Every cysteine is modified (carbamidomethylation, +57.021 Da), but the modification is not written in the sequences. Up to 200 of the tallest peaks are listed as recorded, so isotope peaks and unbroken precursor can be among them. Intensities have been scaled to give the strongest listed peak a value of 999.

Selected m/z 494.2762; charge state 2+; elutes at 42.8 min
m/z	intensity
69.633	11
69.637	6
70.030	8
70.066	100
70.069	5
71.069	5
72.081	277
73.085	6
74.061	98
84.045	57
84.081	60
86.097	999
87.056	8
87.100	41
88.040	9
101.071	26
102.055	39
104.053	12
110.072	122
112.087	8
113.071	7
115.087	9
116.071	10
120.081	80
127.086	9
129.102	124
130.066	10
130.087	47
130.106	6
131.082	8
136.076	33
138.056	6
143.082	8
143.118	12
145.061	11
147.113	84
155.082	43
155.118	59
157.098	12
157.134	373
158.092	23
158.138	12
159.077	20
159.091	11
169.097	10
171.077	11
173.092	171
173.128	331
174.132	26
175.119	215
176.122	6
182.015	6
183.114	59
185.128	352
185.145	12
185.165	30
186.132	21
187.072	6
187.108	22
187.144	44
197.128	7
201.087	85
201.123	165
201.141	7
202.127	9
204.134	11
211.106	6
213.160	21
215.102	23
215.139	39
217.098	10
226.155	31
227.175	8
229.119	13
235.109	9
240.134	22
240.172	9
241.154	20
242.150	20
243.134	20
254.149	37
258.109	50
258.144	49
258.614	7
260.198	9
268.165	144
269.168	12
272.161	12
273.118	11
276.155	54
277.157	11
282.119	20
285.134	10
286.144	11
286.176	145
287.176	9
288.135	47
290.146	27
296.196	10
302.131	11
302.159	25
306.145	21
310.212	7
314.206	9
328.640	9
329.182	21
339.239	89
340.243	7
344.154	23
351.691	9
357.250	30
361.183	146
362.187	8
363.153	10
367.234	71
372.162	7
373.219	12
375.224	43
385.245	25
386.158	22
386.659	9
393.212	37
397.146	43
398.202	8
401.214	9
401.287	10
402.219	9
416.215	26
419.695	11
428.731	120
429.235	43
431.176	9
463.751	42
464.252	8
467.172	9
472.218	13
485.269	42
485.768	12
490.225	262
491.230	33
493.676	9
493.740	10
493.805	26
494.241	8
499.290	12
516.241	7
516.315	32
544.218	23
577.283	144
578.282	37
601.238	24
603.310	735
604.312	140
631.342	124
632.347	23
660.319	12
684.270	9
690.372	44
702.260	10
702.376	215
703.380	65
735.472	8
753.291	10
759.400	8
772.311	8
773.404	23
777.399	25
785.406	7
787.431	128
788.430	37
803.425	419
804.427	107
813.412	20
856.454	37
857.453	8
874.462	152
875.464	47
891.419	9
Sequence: LATVLEADR - very strong
Mods: none; Formula: C42H74N12O15; Calculated monoisotopic mass: 986.5397 Da; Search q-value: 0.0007
Ion assignments: 86.097 [immonium L/I] | 603.310 [y5] | 803.425 [y7] | 157.134 [a2] | 185.128 [b2] | 173.128 [int(TV-CO)] | 72.081 [immonium V] | 490.225 [y4] | 175.119 [y1] | 702.376 [y6] | 173.092 [int(AT)] | 201.123 [int(TV)] | 874.462 [y8] | 361.183 [y3] | 286.176 [b3] | 268.165 [b3-H2O] | 604.312 [y5 M+1] | 428.731 [y8-H2O++] | 804.427 [y7 M+1] | 74.061 [immonium T] | 201.087 [int(EA)] | 367.234 [b4-H2O] | 703.380 [y6 M+1] | 183.114 [int(TV-H2O)] | 84.045 [immonium E-H2O] | 875.464 [y8 M+1] | 429.235 [y8-H2O++ M+1] | 155.082 [int(AT-H2O)] | 485.269 [precursor-H2O++] | 87.100 [immonium L/I M+1] | 215.139 [int(LE-CO)] | 102.055 [immonium E] | 254.149 [int(ATV-H2O)] | 856.454 [y8-H2O] | 393.212 [y7-H2O++] | 491.230 [y4 M+1] | 185.165 [int(VL-CO)] | 357.250 [a4] | 290.146 [y2] | 174.132 [int(TV-CO) M+1] | 302.159 [y5++] | 385.245 [b4] | 344.154 [y3-NH3] | 158.092 [y1-NH3] | 186.132 [b2 M+1] | 213.160 [int(VL)] | 243.134 [int(LE)] | 159.077 [int(AD-CO)] | 472.218 [y4-H2O] | 272.161 [int(ATV)] | 158.138 [a2 M+1] | 485.768 [precursor-H2O++ M+1] | 269.168 [b3-H2O M+1] | 273.118 [y2-NH3] | 296.196 [int(TVL-H2O)] | 351.691 [y6++] | 88.040 [immonium D] | 202.127 [int(TV) M+1] | 402.219 [y7++] | 314.206 [int(TVL)] | 287.176 [b3 M+1] | 857.453 [y8-H2O M+1] | 362.187 [y3 M+1] | 112.087 [immonium R-NH3] | 176.122 [y1 M+1] | 187.072 [int(AD)] | 73.085 [immonium V M+1]

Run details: The sample was taken from Methylocystis hydrogenophila. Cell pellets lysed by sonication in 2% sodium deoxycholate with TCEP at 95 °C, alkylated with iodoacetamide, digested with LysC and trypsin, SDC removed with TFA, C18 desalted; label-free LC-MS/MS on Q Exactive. Conditions of this sample: strain: SC2; material: cells. Enzyme used for proteolysis: trypsin. What were the spectra measured on? Q Exactive.